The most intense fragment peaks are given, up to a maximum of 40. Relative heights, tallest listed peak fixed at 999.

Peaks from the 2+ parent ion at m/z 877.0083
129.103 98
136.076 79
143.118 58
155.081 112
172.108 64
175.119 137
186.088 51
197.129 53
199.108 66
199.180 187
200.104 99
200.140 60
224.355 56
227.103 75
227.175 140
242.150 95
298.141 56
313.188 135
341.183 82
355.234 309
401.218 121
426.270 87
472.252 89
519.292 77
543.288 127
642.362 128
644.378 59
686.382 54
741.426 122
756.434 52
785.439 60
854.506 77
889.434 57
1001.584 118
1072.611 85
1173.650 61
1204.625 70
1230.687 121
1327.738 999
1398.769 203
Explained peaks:
175.119	y1
401.218	y3
472.252	y4
543.288	y5
642.362	y6
741.426	y7
854.506	y8
1001.584	y9
1072.611	y10
1173.650	y11
1230.687	y12
1327.738	y13
1398.769	y14
227.175	b2
355.234	b3
426.270	b4
199.180	a2
155.081	internal PG
172.108	internal QA-CO
199.108	internal PE-CO
200.104	internal QA
227.103	internal PE
242.150	internal LQ
298.141	internal APE
313.188	internal LQA
ID: LLQAPGTAFLVVAAPER
Chance of being right: 99%
Other candidates: none found
Mods: none
Chemical formula: C81H133N21O22
Calculated monoisotopic mass: 1751.9934 Da
Precursor error: +4.9 ppm
Bond coverage: 14 of 16
Protein match: ArsA family ATPase (OGH68_20020, A0ABY6IC39)
Position in protein: 262-278
Organism: Streptomyces peucetius
Measured neutral mass: 1752.002 Da

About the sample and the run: Taxon: Streptomyces peucetius subsp. caesius. The proteins had been digested by trypsin. Mass spectrometer Q Exactive HF, fragmentation HCD.